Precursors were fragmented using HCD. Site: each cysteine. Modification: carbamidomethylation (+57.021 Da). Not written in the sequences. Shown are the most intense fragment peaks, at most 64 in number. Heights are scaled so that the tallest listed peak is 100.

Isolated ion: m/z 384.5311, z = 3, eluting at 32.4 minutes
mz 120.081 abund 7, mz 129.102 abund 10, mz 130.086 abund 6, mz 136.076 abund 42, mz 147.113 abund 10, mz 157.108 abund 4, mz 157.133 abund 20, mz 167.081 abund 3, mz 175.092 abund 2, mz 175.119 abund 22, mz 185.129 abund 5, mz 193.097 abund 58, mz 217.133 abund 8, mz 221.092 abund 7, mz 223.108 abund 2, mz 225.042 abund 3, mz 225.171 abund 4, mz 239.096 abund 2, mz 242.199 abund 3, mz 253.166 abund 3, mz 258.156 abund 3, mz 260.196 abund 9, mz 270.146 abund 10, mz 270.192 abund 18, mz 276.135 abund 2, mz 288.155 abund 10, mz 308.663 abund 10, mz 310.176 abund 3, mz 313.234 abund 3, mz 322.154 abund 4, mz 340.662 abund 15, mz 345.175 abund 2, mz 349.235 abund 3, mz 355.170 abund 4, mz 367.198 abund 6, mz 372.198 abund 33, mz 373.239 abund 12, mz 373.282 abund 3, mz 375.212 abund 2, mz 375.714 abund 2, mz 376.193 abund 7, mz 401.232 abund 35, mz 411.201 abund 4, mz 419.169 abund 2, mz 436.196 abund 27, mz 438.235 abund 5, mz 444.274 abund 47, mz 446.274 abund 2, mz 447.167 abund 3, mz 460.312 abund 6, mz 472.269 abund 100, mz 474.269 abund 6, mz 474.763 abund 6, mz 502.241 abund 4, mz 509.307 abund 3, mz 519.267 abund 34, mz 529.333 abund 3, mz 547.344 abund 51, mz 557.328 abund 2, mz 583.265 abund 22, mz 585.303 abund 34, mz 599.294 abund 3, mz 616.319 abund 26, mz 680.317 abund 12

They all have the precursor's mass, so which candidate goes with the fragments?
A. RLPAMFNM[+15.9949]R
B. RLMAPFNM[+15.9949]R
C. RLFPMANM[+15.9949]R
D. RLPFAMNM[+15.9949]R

B, RLMAPFNM[+15.9949]R. How many b and y ions does each candidate match? 5 for A, 9 for B, 4 for C and 4 for D.

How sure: high
What each peak is:
175.119,y1
322.154,y2
436.196,y3
583.265,y4
680.317,y5
340.662,y5++
270.192,b2
401.232,b3
472.269,b4
157.108,y1-H2O
258.156,y2-CH4SO
372.198,y3-CH4SO
419.169,y3-NH3
519.267,y4-CH4SO
616.319,y5-CH4SO
308.663,y5-CH4SO++
253.166,b2-NH3
242.199,a2
373.239,a3
444.274,a4
120.081,immonium F